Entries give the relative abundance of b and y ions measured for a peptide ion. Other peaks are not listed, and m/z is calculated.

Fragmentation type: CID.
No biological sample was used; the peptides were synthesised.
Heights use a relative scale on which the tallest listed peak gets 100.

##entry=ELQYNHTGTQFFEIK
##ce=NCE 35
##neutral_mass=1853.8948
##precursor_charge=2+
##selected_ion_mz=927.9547
m/z (Th)	Relative (%)	Ion
260.1969	4	y2
371.1925	20	b3
389.2395	10	y3
472.2170	1	b8 2+
485.2556	4	y8 2+
522.7409	2	b9 2+
534.2559	4	b4
535.7795	2	y9 2+
536.3079	22	y4
586.7702	5	b10 2+
604.3090	10	y10 2+
648.2988	6	b5
660.3044	9	b11 2+
661.3304	11	y11 2+
683.3763	31	y5
742.8621	40	y12 2+
785.3577	39	b6
798.3599	84	b13 2+
806.8914	39	y13 2+
811.4349	16	y6
854.9019	14	b14 2+
886.4053	35	b7
912.4825	17	y7
943.4268	7	b8
969.5040	84	y8
1044.4745	11	b9
1070.5516	100	y9
1172.5331	25	b10
1207.6106	80	y10
1319.6014	26	b11
1321.6536	54	y11
1466.6699	28	b12
1484.7168	30	y12
1595.7125	50	b13
1612.7754	6	y13
1708.7965	19	b14
1725.8595	1	y14

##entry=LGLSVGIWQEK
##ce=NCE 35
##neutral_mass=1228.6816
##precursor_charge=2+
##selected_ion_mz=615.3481
m/z (Th)	Relative (%)	Ion
276.1554	3	y2
284.1969	5	b3
352.1923	1	y5 2+
371.2289	6	b4
380.7030	1	y6 2+
404.2140	8	y3
430.2372	2	y7 2+
470.2973	14	b5
473.7533	1	y8 2+
527.3188	3	b6
530.2953	14	y9 2+
558.8060	2	y10 2+
590.2933	40	y4
640.4028	6	b7
703.3774	13	y5
760.3988	100	y6
826.4822	4	b8
859.4672	24	y7
946.4993	30	y8
954.5407	3	b9
1059.5834	3	y9
1083.5834	4	b10
1116.6047	3	y10

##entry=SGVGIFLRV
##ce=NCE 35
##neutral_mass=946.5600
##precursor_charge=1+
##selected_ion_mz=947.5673
m/z (Th)	Relative (%)	Ion
274.1874	1	y2
301.1506	3	b4
387.2714	3	y3
414.2347	7	b5
534.3398	4	y4
561.3031	9	b6
647.4239	2	y5
674.3872	7	b7
704.4454	9	y6
803.5138	4	y7
830.4883	100	b8
860.5353	4	y8

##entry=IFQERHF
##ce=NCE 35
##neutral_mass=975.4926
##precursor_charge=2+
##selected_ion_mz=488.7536
m/z (Th)	Relative (%)	Ion
166.0863	9	y1
261.1598	19	b2
303.1452	13	y2
358.6774	29	y5 2+
389.2183	9	b3
406.2141	45	b6 2+
432.2116	90	y6 2+
459.2463	27	y3
518.2609	14	b4
588.2889	30	y4
674.3621	17	b5
716.3475	100	y5
811.4210	20	b6
863.4158	10	y6

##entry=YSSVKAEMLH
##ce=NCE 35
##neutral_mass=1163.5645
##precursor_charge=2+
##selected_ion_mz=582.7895
m/z (Th)	Relative (%)	Ion
251.1026	10	b2
269.1608	13	y2
283.1526	1	b5 2+
338.1347	3	b3
364.6916	10	y6 2+
383.1925	3	b7 2+
400.2013	16	y3
414.2258	5	y7 2+
437.2031	4	b4
448.7128	15	b8 2+
457.7419	40	y8 2+
501.2579	33	y9 2+
505.2548	3	b9 2+
529.2439	20	y4
565.2980	54	b5
600.2810	39	y5
636.3351	8	b6
728.3760	45	y6
765.3777	13	b7
827.4444	13	y7
896.4182	17	b8
914.4764	19	y8
1001.5084	4	y9
1009.5023	100	b9

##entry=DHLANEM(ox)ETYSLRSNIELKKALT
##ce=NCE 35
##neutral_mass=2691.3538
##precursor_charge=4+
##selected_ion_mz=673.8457
m/z (Th)	Relative (%)	Ion
187.4637	1	y5 3+
219.1108	1	b4 2+
225.1584	3	y6 3+
233.1496	2	y2
253.0931	34	b2
268.1726	1	y7 3+
276.1323	2	b5 2+
304.1867	2	y3
337.2340	20	y6 2+
340.6536	2	b6 2+
366.1772	27	b3
372.8923	6	y10 3+
414.1713	6	b7 2+
424.9260	2	y11 3+
432.2816	11	y4
437.2143	9	b4
458.2973	4	y8 2+
515.3188	6	y9 2+
526.2402	4	b13 3+
529.2164	11	b9 2+
545.9858	12	y14 3+
551.2573	12	b5
555.2509	19	b14 3+
560.3766	15	y5
579.6683	26	y15 3+
593.2652	4	b15 3+
610.7480	8	b10 2+
630.9598	19	b16 3+
636.8853	16	y11 2+
654.2640	100	b11 2+
680.2998	14	b6
693.4274	16	y12 2+
710.8061	11	b12 2+
711.6688	7	b18 3+
714.7086	19	y18 3+
736.9434	52	y13 2+
752.7228	54	y19 3+
754.3671	7	b19 3+
802.5033	22	y7
818.4750	85	y14 2+
820.7444	10	b21 3+
827.3352	24	b7
832.3727	8	b14 2+
858.4391	60	b22 3+
859.7829	15	y22 3+
868.9989	52	y15 2+
889.3941	24	b15 2+
915.5873	7	y8
933.5202	24	y16 2+
945.9362	8	b16 2+
956.3778	9	b8
1007.0379	11	y17 2+
1010.4575	21	b17 2+
1029.6302	3	y9
1057.4255	4	b9
1066.9995	2	b18 2+
1071.5592	7	y18 2+
1116.6624	1	y10
1128.5807	7	y19 2+
1131.0470	1	b19 2+
1164.0992	1	y20 2+
1195.0945	1	b20 2+
1220.4888	1	b10
1220.6412	1	y21 2+
1230.6130	1	b21 2+
1272.7634	1	y11
1307.5209	1	b11
1663.7380	1	b14

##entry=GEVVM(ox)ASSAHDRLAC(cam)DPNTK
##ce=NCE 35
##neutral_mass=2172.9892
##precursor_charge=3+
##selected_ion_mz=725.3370
m/z (Th)	Relative (%)	Ion
230.1317	2	y4 2+
248.1605	1	y2
286.1397	7	b3
362.2034	1	y3
367.6605	1	y6 2+
385.2082	3	b4
403.1791	1	y7 2+
459.2562	55	y4
493.2240	1	b10 2+
532.2436	3	b5
537.7717	3	y9 2+
574.2831	4	y5
595.2852	2	y10 2+
603.2807	3	b6
628.7880	4	b12 2+
663.8146	39	y11 2+
685.3301	6	b13 2+
690.3127	4	b7
699.3331	9	y12 2+
734.3138	3	y6
742.8492	9	y13 2+
777.3447	3	b8
786.3652	31	y14 2+
800.8640	1	b15 2+
805.3509	3	y7
821.8837	44	y15 2+
848.3818	1	b9
858.3774	100	b16 2+
895.4014	68	y16 2+
906.9038	1	b17 2+
918.4349	1	y8
944.9357	42	y17 2+
963.9253	2	b18 2+
985.4407	3	b10
994.4698	11	y18 2+
1014.4491	4	b19 2+
1074.5360	2	y9
1100.4677	2	b11
1189.5630	1	y10
1256.5688	1	b12
1440.6899	1	b14
1484.6910	1	y13
1715.7476	1	b16